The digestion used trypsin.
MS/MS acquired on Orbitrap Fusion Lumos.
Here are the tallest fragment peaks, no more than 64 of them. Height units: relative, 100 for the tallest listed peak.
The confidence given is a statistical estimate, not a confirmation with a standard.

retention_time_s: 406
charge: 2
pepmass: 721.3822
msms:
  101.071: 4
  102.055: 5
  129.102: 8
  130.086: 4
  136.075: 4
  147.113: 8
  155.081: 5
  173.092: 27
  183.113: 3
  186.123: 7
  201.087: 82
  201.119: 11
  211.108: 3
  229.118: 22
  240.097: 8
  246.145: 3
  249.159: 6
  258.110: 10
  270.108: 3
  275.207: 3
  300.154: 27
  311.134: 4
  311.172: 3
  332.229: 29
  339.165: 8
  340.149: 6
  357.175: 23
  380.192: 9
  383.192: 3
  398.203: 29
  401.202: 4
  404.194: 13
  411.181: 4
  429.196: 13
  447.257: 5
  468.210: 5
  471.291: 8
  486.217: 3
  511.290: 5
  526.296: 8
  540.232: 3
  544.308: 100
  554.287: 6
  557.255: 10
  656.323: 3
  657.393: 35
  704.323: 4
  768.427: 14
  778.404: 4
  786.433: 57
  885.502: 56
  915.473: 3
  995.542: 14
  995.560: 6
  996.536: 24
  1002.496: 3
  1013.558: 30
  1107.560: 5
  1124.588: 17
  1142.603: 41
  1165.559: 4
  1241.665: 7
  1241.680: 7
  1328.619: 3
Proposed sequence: AEVEQVELPDGKK (0.99)
Modified residues: none; Elemental formula: C62H104N16O23; Calculated monoisotopic mass: 1440.7460 Da; Precursor mass error: +2.7 ppm; Bond coverage: 11 of 12; Stretches of unproven order: A1-E2
Annotated peaks: 101.07 imm. Q, 102.06 imm. E, 129.10 y1-H2O, 130.09 y1-NH3, 147.11 y1, 173.09 a2, 186.12 GK internal, 201.09 b2, 211.11 EV-H2O internal, 229.12 EV internal, 240.10 EQ-H2O internal, 258.11 EQ internal, 270.11 PDG internal, 275.21 y2, 300.15 b3, 332.23 y3, 339.17 VEQ-H2O internal, 357.18 VEQ internal, 383.19 LPDG internal, 398.20 PDGK internal, 401.20 a4, 429.20 b4, 447.26 y4, 486.22 EVEQ internal, 526.30 y5-H2O, 540.23 b5-NH3, 544.31 y5, 557.26 b5, 656.32 b6, 657.39 y6, 768.43 y7-H2O, 786.43 y7, 885.50 y8, 996.54 y9-NH3, 1013.56 y9, 1124.59 y10-H2O, 1142.60 y10, 1241.68 y11